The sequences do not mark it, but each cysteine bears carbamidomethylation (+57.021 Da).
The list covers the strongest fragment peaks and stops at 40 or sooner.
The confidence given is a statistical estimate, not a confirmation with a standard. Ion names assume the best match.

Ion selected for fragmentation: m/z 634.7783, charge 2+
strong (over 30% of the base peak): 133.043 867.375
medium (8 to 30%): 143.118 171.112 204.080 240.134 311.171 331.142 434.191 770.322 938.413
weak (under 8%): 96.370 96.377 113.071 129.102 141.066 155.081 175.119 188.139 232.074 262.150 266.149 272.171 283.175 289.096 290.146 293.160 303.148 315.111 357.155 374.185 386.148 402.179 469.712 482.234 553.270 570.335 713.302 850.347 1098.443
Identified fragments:
175.119  y_1
262.150  y_2
482.234  y_4
553.270  y_5
713.302  y_6
357.155  y_6 2+
770.322  y_7
867.375  y_8
434.191  y_8 2+
938.413  y_9
469.712  y_9 2+
1098.443  y_10
171.112  b_2
331.142  b_3
402.179  b_4
850.347  y_8-NH3
143.118  a_2
303.148  a_3
374.185  a_4
155.081  int PG
204.080  int CA-CO
232.074  int CA
289.096  int GCA
315.111  int PGC
386.148  int CAPG
133.043  C(cam) immonium
Sequence: GLCAPGCAGYSR
Posterior probability: 0.99
Formula: C51H81N17O17S2
Explained intensity: 80%
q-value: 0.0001

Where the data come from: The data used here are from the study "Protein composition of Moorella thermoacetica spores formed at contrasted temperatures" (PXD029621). The sample under study is from Moorella thermoacetica ATCC 39073. Sample details: strain: ATCC 39073; material: spores; treatment: sporulation at 55 °C; medium: meat liver agar; extract: total spore protein extract. Protease: trypsin. MS instrument: Exactive Plus | fragmentation: HCD.